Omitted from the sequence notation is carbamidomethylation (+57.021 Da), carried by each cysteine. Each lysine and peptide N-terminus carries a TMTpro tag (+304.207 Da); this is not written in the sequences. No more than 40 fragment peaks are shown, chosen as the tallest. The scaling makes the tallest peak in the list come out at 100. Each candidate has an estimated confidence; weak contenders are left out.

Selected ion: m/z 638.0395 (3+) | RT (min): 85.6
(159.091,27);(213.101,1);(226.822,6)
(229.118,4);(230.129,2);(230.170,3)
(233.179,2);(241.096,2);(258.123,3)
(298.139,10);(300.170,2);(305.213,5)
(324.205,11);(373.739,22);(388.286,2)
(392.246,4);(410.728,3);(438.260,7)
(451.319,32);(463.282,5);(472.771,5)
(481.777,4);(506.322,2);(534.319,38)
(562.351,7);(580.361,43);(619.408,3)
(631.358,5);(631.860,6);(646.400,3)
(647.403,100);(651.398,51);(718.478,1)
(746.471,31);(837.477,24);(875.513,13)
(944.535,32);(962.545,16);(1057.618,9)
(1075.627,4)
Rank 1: SAALVESLWAEK
Probability: 99%
Elemental formula: C75[13C]14H144N16[15N]4O25; Share of listed intensity explained: 84%; Cleavages seen: 11 of 11; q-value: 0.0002; Protein's organism: Bdellovibrio bacteriovorus
Annotated peaks:
159.091 immonium W
229.118 VE internal
230.129 WA-CO internal
258.123 WA internal
300.170 LW internal
305.213 intact tag
392.246 b1
410.728 y4-NH3++
451.319 y1
463.282 b2
506.322 a3
534.319 b3
562.351 y2-H2O
580.361 y2
619.408 a4
647.403 b4
651.398 y3
718.478 a5
746.471 b5
837.477 y4
875.513 b6
944.535 b7-H2O
962.545 b7
1057.618 b8-H2O
1075.627 b8

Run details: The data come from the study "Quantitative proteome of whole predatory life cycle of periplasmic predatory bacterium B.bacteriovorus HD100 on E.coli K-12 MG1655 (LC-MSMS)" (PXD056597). Source organism: Bdellovibrio bacteriovorus HD100. Experimental condition: strain: HD100 and K-12 MG1655; material: cell pellet; genotype: wild type; medium: Ca/HEPES buffer. Protease used: trypsin. The instrument used was Orbitrap Fusion Lumos.